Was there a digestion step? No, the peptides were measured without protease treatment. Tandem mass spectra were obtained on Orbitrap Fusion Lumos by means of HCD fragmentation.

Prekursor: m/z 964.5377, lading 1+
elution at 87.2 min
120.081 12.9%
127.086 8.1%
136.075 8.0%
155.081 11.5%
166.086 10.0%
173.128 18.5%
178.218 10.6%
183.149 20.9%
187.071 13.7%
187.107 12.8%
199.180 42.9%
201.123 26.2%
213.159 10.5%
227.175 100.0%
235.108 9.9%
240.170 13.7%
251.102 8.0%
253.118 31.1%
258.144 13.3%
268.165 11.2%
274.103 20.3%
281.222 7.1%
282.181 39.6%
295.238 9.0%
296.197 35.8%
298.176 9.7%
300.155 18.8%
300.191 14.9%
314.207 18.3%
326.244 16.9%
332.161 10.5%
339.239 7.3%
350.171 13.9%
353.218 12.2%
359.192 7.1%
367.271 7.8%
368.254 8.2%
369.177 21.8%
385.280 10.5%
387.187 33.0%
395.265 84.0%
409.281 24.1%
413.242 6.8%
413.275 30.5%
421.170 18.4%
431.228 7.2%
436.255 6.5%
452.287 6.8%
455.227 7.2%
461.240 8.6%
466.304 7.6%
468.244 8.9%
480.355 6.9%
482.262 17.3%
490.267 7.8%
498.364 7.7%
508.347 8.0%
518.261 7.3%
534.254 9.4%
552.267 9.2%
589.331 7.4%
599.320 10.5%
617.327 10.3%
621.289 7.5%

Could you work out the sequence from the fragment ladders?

The precursor ion at m/z 964.5377 carries charge 1+, so its neutral mass is 963.530 Da.

Reading from the C-terminal end, the y series starts at water plus a proton (19.018):
y1 166.086: +147.068 = F
y2 253.118: +87.032 = S
y ion 552.267: +299.149 = perhaps L/I + W (order unknown)
From the last y ion to the intact peptide (MH+): 412.27 = an unassigned stretch

Stepping through the b ions from the N-terminus, beginning from a proton (1.007):
b2 227.175: +226.168 = a gap consistent with L/I + L/I
b3 326.244: +99.069 = V
b4 413.275: +87.031 = S

So far the sequence reads [gap 226.168]VS[gap 299.149]SF, with masses in place of the unread parts.

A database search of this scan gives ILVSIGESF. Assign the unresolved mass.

226.168: IL, 226.168 by calculation
299.149: IGE, 299.148 by calculation
Calculated mass 963.528 Da; observed 963.530 Da.

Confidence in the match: very strong
Annotated peaks: 166.086 y1; 253.118 y2; 552.267 y5; 227.175 b2; 326.244 b3; 413.275 b4; 235.108 y2-H2O; 421.170 y4-H2O; 534.254 y5-H2O; 621.289 y6-H2O; 395.265 b4-H2O; 508.347 b5-H2O; 199.180 a2; 385.280 a4; 258.144 int. SIG; 274.103 int. GES; 282.181 int. LVS-H2O; 300.155 int. IGE; 300.191 int. LVS; 387.187 int. SIGE; 120.081 imm(F)